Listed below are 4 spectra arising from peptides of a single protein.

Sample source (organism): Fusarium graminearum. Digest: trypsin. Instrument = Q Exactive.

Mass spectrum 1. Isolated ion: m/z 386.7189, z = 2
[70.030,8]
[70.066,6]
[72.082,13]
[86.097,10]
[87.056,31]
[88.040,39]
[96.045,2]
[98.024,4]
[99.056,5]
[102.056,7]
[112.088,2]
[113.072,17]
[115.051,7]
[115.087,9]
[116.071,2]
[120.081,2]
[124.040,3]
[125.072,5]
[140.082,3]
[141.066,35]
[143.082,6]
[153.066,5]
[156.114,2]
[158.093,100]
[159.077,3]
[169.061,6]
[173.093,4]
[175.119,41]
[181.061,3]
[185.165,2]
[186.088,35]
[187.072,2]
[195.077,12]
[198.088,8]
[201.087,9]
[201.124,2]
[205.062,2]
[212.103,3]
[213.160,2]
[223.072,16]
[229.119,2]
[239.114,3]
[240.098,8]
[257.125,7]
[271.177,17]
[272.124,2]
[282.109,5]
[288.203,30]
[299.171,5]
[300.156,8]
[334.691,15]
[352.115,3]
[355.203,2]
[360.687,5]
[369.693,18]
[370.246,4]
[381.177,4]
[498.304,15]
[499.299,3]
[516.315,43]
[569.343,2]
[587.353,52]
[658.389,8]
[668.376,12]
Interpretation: NAAEVLR (prob. 99%)
Annotated peaks:
[70.030,8] = n/a
[70.066,6] = n/a
[72.082,13] = imm V
[86.097,10] = imm L/I
[87.056,31] = a(1)
[88.040,39] = n/a
[96.045,2] = n/a
[98.024,4] = n/a
[99.056,5] = n/a
[102.056,7] = imm E
[112.088,2] = imm R-NH3
[113.072,17] = n/a
[115.051,7] = n/a
[115.087,9] = int. AA-CO
[116.071,2] = n/a
[120.081,2] = n/a
[124.040,3] = n/a
[125.072,5] = n/a
[140.082,3] = n/a
[141.066,35] = n/a
[143.082,6] = int. AA
[153.066,5] = n/a
[156.114,2] = n/a
[158.093,100] = a(2)
[159.077,3] = n/a
[169.061,6] = b(2)-NH3
[173.093,4] = int. AE-CO
[175.119,41] = y(1)
[181.061,3] = n/a
[185.165,2] = int. VL-CO
[186.088,35] = b(2)
[187.072,2] = n/a
[195.077,12] = n/a
[198.088,8] = n/a
[201.087,9] = int. AE
[201.124,2] = int. EV-CO
[205.062,2] = n/a
[212.103,3] = n/a
[213.160,2] = int. VL
[223.072,16] = n/a
[229.119,2] = int. EV
[239.114,3] = b(3)-H2O
[240.098,8] = b(3)-NH3
[257.125,7] = b(3)
[271.177,17] = y(2)-NH3
[272.124,2] = int. AAE
[282.109,5] = n/a
[288.203,30] = y(2)
[299.171,5] = n/a
[300.156,8] = int. AEV
[334.691,15] = n/a
[352.115,3] = n/a
[355.203,2] = n/a
[360.687,5] = n/a
[369.693,18] = n/a
[370.246,4] = y(3)-NH3
[381.177,4] = n/a
[498.304,15] = y(4)-H2O
[499.299,3] = n/a
[516.315,43] = y(4)
[569.343,2] = y(5)-H2O
[587.353,52] = y(5)
[658.389,8] = y(6)
[668.376,12] = n/a

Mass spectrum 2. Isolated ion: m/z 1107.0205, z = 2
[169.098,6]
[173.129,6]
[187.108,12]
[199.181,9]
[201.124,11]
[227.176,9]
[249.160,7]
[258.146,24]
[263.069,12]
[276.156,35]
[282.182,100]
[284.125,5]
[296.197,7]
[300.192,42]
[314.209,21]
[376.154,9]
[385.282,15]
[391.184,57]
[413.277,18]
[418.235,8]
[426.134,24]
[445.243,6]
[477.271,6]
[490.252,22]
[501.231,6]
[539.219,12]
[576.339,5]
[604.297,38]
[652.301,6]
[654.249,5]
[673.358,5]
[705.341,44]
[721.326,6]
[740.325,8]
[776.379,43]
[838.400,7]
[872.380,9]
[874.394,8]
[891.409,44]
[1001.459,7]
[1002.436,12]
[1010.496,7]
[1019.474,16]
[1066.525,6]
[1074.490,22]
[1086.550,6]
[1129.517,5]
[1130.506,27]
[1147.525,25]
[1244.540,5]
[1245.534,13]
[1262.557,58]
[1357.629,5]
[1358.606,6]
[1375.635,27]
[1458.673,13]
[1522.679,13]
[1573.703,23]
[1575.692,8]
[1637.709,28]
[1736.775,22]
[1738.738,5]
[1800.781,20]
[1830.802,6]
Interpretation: VSLLYDM(+15.99)IDQQDATNVDEK (prob. 99%)
Annotated peaks:
[169.098,6] = b(2)-H2O
[173.129,6] = int. SL-CO
[187.108,12] = b(2)
[199.181,9] = int. LL-CO
[201.124,11] = int. SL
[227.176,9] = int. LL
[249.160,7] = n/a
[258.146,24] = y(2)-H2O
[263.069,12] = int. DM(+15.99)
[276.156,35] = y(2)
[282.182,100] = b(3)-H2O
[284.125,5] = n/a
[296.197,7] = int. SLL-H2O
[300.192,42] = b(3)
[314.209,21] = int. SLL
[376.154,9] = int. DM(+15.99)I
[385.282,15] = a(4)
[391.184,57] = y(3)
[413.277,18] = b(4)
[418.235,8] = n/a
[426.134,24] = int. YDM(+15.99)
[445.243,6] = n/a
[477.271,6] = int. SLLY
[490.252,22] = y(4)
[501.231,6] = y(9)-H2O(2+)
[539.219,12] = int. LYDM(+15.99)
[576.339,5] = b(5)
[604.297,38] = y(5)
[652.301,6] = n/a
[654.249,5] = n/a
[673.358,5] = b(6)-H2O
[705.341,44] = y(6)
[721.326,6] = n/a
[740.325,8] = n/a
[776.379,43] = y(7)
[838.400,7] = b(7)
[872.380,9] = n/a
[874.394,8] = y(8)-NH3
[891.409,44] = y(8)
[1001.459,7] = y(9)-H2O
[1002.436,12] = y(9)-NH3
[1010.496,7] = n/a
[1019.474,16] = y(9)
[1066.525,6] = b(9)
[1074.490,22] = n/a
[1086.550,6] = n/a
[1129.517,5] = y(10)-H2O
[1130.506,27] = y(10)-NH3
[1147.525,25] = y(10)
[1244.540,5] = y(11)-H2O
[1245.534,13] = y(11)-NH3
[1262.557,58] = y(11)
[1357.629,5] = y(12)-H2O
[1358.606,6] = y(12)-NH3
[1375.635,27] = y(12)
[1458.673,13] = y(13)-CH4SO
[1522.679,13] = y(13)
[1573.703,23] = y(14)-CH4SO
[1575.692,8] = n/a
[1637.709,28] = y(14)
[1736.775,22] = y(15)-CH4SO
[1738.738,5] = n/a
[1800.781,20] = y(15)
[1830.802,6] = n/a

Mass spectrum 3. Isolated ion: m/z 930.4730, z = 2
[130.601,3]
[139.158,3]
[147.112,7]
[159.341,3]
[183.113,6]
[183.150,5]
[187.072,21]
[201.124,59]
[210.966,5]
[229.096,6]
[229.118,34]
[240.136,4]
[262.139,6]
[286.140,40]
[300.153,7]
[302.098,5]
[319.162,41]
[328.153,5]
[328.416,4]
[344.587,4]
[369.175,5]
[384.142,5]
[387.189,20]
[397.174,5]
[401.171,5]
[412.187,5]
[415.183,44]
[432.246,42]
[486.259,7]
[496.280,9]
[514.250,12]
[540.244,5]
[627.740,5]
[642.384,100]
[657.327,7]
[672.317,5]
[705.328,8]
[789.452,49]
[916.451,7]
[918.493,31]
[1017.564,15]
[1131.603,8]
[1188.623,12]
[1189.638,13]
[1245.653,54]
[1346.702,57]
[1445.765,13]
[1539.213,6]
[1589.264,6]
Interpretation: DIGEVTGGNVEFPIIGDK (prob. 99%)
Annotated peaks:
[130.601,3] = n/a
[139.158,3] = n/a
[147.112,7] = y(1)
[159.341,3] = n/a
[183.113,6] = n/a
[183.150,5] = n/a
[187.072,21] = int. GE
[201.124,59] = a(2)
[210.966,5] = n/a
[229.096,6] = int. GGN
[229.118,34] = b(2)
[240.136,4] = n/a
[262.139,6] = y(2)
[286.140,40] = b(3)
[300.153,7] = int. IGE
[302.098,5] = n/a
[319.162,41] = y(3)
[328.153,5] = n/a
[328.416,4] = n/a
[344.587,4] = n/a
[369.175,5] = n/a
[384.142,5] = n/a
[387.189,20] = a(4)
[397.174,5] = b(4)-H2O
[401.171,5] = n/a
[412.187,5] = n/a
[415.183,44] = b(4)
[432.246,42] = y(4)
[486.259,7] = a(5)
[496.280,9] = int. PIIGD
[514.250,12] = b(5)
[540.244,5] = n/a
[627.740,5] = n/a
[642.384,100] = y(6)
[657.327,7] = n/a
[672.317,5] = b(7)
[705.328,8] = n/a
[789.452,49] = y(7)
[916.451,7] = n/a
[918.493,31] = y(8)
[1017.564,15] = y(9)
[1131.603,8] = y(10)
[1188.623,12] = y(11)
[1189.638,13] = n/a
[1245.653,54] = y(12)
[1346.702,57] = y(13)
[1445.765,13] = y(14)
[1539.213,6] = n/a
[1589.264,6] = n/a

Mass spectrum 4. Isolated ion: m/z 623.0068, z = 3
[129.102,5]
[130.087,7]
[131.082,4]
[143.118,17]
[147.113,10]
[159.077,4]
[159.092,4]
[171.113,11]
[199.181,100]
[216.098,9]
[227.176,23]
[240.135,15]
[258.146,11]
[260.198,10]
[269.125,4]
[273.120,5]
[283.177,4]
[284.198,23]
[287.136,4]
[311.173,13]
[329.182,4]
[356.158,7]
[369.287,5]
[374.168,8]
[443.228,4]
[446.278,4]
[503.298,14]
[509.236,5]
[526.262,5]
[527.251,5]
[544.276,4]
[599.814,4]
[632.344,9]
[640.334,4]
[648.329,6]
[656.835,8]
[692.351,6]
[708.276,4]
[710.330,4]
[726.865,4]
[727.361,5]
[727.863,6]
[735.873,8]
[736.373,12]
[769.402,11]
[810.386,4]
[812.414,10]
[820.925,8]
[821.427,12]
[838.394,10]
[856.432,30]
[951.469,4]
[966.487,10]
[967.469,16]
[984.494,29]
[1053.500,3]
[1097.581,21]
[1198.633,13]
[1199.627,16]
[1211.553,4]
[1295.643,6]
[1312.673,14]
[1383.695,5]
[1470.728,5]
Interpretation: LIGLSANTIQSHEGWIK (prob. 99%)
Annotated peaks:
[129.102,5] = y(1)-H2O
[130.087,7] = y(1)-NH3
[131.082,4] = int. SA-CO
[143.118,17] = int. IG-CO
[147.113,10] = y(1)
[159.077,4] = int. SA
[159.092,4] = imm W
[171.113,11] = int. IG
[199.181,100] = a(2)
[216.098,9] = int. NT
[227.176,23] = b(2)
[240.135,15] = int. GLS-H2O
[258.146,11] = int. GLS
[260.198,10] = y(2)
[269.125,4] = int. ANT-H2O
[273.120,5] = int. SAN
[283.177,4] = n/a
[284.198,23] = b(3)
[287.136,4] = int. ANT
[311.173,13] = int. NTI-H2O
[329.182,4] = int. NTI
[356.158,7] = n/a
[369.287,5] = n/a
[374.168,8] = int. SANT
[443.228,4] = n/a
[446.278,4] = y(3)
[503.298,14] = y(4)
[509.236,5] = n/a
[526.262,5] = n/a
[527.251,5] = n/a
[544.276,4] = n/a
[599.814,4] = y(10)(2+)
[632.344,9] = y(5)
[640.334,4] = n/a
[648.329,6] = y(11)-NH3(2+)
[656.835,8] = y(11)(2+)
[692.351,6] = y(12)(2+)
[708.276,4] = n/a
[710.330,4] = n/a
[726.865,4] = y(13)-H2O(2+)
[727.361,5] = y(13)-NH3(2+)
[727.863,6] = y(13)-NH3(2+) isotope
[735.873,8] = y(13)(2+)
[736.373,12] = y(13)(2+) isotope
[769.402,11] = y(6)
[810.386,4] = n/a
[812.414,10] = y(15)-NH3(2+)
[820.925,8] = y(15)(2+)
[821.427,12] = y(15)(2+) isotope
[838.394,10] = n/a
[856.432,30] = y(7)
[951.469,4] = n/a
[966.487,10] = y(8)-H2O
[967.469,16] = y(8)-NH3
[984.494,29] = y(8)
[1053.500,3] = n/a
[1097.581,21] = y(9)
[1198.633,13] = y(10)
[1199.627,16] = y(10) isotope
[1211.553,4] = n/a
[1295.643,6] = y(11)-NH3
[1312.673,14] = y(11)
[1383.695,5] = y(12)
[1470.728,5] = y(13)

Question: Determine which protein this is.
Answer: Thioredoxin domain-containing protein (FUG_LOCUS343290, A0A4E9EDH4, Gibberella zeae).

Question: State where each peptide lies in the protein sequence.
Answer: LIGLSANTIQSHEGWIK (108-124), DIGEVTGGNVEFPIIGDK (125-142), VSLLYDMIDQQDATNVDEK (146-164), NAAEVLR (195-201).

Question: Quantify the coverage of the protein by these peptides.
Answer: The coverage comes to 61 of 264 residues, or 23%.